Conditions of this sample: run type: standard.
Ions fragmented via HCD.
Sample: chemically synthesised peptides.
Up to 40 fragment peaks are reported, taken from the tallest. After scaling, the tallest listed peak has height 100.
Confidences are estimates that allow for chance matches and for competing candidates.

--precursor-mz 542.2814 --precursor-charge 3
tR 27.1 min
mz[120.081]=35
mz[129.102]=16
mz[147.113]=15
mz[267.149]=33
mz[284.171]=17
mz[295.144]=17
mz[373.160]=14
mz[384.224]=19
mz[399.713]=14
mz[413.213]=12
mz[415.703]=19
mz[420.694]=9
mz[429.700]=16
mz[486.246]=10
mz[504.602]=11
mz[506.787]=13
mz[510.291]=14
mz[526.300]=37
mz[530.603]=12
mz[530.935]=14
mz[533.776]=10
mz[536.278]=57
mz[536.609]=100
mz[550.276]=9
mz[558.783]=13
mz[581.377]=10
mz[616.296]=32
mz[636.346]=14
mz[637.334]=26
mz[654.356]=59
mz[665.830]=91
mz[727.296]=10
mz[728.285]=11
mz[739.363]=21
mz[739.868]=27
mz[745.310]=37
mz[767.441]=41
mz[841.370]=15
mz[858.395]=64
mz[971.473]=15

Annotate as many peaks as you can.
- 147.113: y1 +K
- 284.171: y2 +H
- 413.213: y3 +E
- 526.300: y4 +L
- 654.356: y5 +Q
- 767.441: y6 +L
- 384.224: y6²⁺
- 745.310: b6
- 373.160: b6²⁺
- 858.395: b7 +L
- 429.700: b7²⁺
- 971.473: b8 +L
- 486.246: b8²⁺
- 550.276: b9²⁺ +Q
- 739.868: b12²⁺ +LEH
- 129.102: y1-H2O
- 267.149: y2-NH3
- 636.346: y5-H2O
- 637.334: y5-NH3
- 727.296: b6-H2O
- 728.285: b6-NH3
- 841.370: b7-NH3
- 420.694: b7-H2O²⁺
- 536.278: prec-H2O³⁺
- 536.609: prec-NH3³⁺

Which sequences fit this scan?
QERDESLLQLEHK
Confidence: 99%